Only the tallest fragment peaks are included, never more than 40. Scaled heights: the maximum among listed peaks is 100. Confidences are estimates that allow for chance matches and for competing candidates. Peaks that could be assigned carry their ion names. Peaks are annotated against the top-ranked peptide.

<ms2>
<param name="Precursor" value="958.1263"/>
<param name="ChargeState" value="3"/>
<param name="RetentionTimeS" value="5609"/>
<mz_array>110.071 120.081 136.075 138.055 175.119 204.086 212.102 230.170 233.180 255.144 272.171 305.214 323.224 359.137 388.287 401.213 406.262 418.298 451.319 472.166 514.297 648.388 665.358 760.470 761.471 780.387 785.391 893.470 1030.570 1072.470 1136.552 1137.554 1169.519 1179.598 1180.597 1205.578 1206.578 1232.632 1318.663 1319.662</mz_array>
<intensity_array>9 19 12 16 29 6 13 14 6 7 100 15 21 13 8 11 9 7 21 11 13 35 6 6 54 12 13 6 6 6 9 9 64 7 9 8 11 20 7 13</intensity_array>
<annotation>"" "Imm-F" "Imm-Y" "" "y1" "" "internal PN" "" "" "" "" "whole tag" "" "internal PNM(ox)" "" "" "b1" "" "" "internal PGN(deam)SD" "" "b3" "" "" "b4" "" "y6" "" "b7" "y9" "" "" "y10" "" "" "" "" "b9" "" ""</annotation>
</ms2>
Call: (tmtpro)-TLEIPGN(deam)SDPNM(ox)IPDGDFNSYVR
P(correct): 70%
Competing matches: (tmtpro)-TLEIPGN(deam)SDP(ox)NMIPDGDFNSYVR (20%)
Too few site-determining ions to place the modification firmly.
Measured neutral mass: 2871.357 Da

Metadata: Organism: Homo sapiens. The peptides result from digestion with trypsin. MS2 spectra: HCD, acquired on Orbitrap Exploris 480.